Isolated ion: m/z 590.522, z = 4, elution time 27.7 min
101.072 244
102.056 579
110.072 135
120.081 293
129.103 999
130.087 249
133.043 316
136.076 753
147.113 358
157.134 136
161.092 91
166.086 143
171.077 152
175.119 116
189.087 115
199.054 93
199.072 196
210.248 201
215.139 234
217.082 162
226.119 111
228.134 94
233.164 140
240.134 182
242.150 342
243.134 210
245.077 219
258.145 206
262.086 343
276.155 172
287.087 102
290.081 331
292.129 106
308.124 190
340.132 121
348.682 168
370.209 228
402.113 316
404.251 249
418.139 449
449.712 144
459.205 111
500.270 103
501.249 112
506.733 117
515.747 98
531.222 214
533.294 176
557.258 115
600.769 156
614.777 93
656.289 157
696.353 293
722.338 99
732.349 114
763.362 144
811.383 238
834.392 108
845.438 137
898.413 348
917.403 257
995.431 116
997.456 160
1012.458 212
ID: C(cam)EQIKEELESTNSDYEKEK
Conf.: near certain
Mods: carbamidomethylation on C1 | Formula: C97H155N25O41S | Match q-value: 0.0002 | From protein: 60 kDa heat shock protein, mitochondrial-like (LOC116296731, A0A6P8HZE9) | Position in protein: 380-398 | Residues whose order the peaks leave open: C1-E2, K5-E7
Labelled peaks:
101.072  immonium Q
102.056  immonium E
129.103  y1-H2O+
130.087  y1-NH3+
133.043  a1+
136.076  immonium Y
147.113  y1+
161.092  int(ST-CO)
171.077  int(ST-H2O)
189.087  int(ST)
199.072  int(ES-H2O)
215.139  int(EL-CO)
217.082  int(ES)
242.150  int(QI)
243.134  int(EL)
258.145  y2-H2O+
262.086  a2+
276.155  y2+
290.081  b2+
348.682  y5++
404.251  y3+
418.139  b3+
449.712  y7++
459.205  b7++
500.270  int(IKEE)
506.733  y8++
515.747  b8++
531.222  b4+
533.294  y4+
557.258  y9++
600.769  y10++
614.777  b10-H2O++
656.289  y11-H2O++
696.353  y5+
811.383  y6+
898.413  y7+
917.403  b7+
995.431  y8-NH3+
1012.458  y8+

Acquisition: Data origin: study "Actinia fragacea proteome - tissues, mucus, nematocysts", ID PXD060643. organism=Actinia fragacea. Proteins were proteolysed with trypsin. Setup: Q Exactive HF, HCD.